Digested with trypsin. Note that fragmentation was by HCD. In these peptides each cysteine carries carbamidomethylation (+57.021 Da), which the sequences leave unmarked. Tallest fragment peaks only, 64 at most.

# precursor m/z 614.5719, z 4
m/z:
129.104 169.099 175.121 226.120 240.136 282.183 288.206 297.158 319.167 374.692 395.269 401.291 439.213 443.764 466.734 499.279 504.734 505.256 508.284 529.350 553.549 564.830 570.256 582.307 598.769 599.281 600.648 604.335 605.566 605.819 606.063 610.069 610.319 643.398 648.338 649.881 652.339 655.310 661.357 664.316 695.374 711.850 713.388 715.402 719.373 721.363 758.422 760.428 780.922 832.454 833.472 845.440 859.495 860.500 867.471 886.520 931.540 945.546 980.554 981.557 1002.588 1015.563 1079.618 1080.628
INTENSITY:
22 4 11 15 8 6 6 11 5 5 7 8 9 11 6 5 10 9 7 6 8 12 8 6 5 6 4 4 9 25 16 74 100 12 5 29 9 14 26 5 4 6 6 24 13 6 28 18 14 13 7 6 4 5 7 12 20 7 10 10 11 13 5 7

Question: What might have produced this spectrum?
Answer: EDKKHQEMMGLIEKDNQLLR (99%)

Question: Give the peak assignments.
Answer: 175.121 y1, 288.206 y2, 374.692 b6-H2O²⁺, 401.291 y3, 439.213 b7-H2O²⁺, 443.764 y7²⁺, 499.279 y8-H2O²⁺, 504.734 b8-H2O²⁺, 508.284 y8²⁺, 529.350 y4, 564.830 y9²⁺, 570.256 b9-H2O²⁺, 582.307 y19⁴⁺, 598.769 b10-H2O²⁺, 610.069 precursor-H2O⁴⁺, 610.319 precursor-NH3⁴⁺, 643.398 y5, 649.881 y11²⁺, 652.339 y16³⁺, 655.310 b11-H2O²⁺, 664.316 b11²⁺, 711.850 b12-H2O²⁺, 715.402 y12²⁺, 758.422 y6, 780.922 y13²⁺, 845.440 y14²⁺, 886.520 y7, 1015.563 y8